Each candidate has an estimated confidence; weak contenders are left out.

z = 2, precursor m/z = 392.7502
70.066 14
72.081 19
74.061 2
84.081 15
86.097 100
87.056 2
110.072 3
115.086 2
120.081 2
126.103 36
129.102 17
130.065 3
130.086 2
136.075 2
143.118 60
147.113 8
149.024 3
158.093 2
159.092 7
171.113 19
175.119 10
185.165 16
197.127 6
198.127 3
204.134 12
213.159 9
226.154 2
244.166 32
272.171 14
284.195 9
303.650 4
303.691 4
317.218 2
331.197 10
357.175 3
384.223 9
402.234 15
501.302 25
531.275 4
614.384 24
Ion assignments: 147.113 y1+ +K, 244.166 y2+ +P, 331.197 y3+ +S, 402.234 y4+ +A, 501.302 y5+ +V, 614.384 y6+ +L, 171.113 b2+ +GL, 284.195 b3+ +L, 129.102 y1-H2O+, 130.086 y1-NH3+, 226.154 y2-H2O+, 384.223 y4-H2O+, 143.118 a2+, 185.165 LV-CO internal, 213.159 LV internal, 70.066 immonium P, 72.081 immonium V, 84.081 immonium K-NH3, 86.097 immonium L/I
Candidate: GLLVASPK
Match confidence: 90%
Other contenders: GLIVASPK (prob. 5%)
Leucine and isoleucine cannot be told apart here.
Monoisotopic mass: 783.4854 Da; Precursor mass error: +0.5 ppm; Backbone bonds with an ion: 6 of 7; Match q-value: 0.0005; Stretches of unproven order: G1-L2

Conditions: The analysed material came from Burkholderia sp. H5.7(2011). Conditions of this sample: strain: SRS-46; genome: SAMN08567954; material: cells; treatment: uranyl nitrate; dose: 1000 µM uranium; time: 1 day; medium: 4 M medium with 0.04% yeast extract. Protease for the digest: trypsin. The instrument was Q Exactive.